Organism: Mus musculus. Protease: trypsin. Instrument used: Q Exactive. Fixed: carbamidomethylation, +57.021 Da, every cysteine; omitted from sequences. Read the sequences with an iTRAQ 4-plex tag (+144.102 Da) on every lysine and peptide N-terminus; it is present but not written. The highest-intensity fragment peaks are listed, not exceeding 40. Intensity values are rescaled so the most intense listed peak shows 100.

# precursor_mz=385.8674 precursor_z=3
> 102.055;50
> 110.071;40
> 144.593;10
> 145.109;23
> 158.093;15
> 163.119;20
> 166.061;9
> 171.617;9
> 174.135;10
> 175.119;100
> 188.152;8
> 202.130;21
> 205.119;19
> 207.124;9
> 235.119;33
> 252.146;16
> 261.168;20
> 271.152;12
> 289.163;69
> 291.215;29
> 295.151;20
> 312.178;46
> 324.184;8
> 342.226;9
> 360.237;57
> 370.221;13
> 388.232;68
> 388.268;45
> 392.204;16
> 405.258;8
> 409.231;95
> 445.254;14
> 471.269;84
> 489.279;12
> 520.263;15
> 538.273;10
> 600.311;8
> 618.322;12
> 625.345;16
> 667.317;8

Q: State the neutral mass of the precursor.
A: First m/z − 1.00728, then × 3: 1154.580 Da.

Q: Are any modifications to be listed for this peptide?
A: No reportable modification.

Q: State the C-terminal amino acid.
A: The residue is arginine (R).

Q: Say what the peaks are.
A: 175.119 = y_1+ +R, 312.178 = y_2+ +H, 409.231 = y_3+ +P, 205.119 = y_3++, 538.273 = y_4+ +E, 667.317 = y_5+ +E, 202.130 = b_1+ +G, 289.163 = b_2+ +S, 388.232 = b_3+ +V, 489.279 = b_4+ +T, 618.322 = b_5+ +E, 158.093 = y_1-NH3+, 295.151 = y_2-NH3+, 392.204 = y_3-NH3+, 520.263 = y_4-H2O+, 271.152 = b_2-H2O+, 370.221 = b_3-H2O+, 471.269 = b_4-H2O+, 600.311 = b_5-H2O+, 174.135 = a_1+, 261.168 = a_2+, 360.237 = a_3+, 207.124 = internal PH-CO, 235.119 = internal PH, 102.055 = imm(E), 110.071 = imm(H), 145.109 = tag ion

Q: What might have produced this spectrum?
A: {"GSVTEEPHR": 0.99}

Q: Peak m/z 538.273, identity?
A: The peak at m/z 538.273 comes from y_4+, that is, the last 4 residues (EPHR), charge 1+.

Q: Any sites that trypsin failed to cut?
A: No missed sites.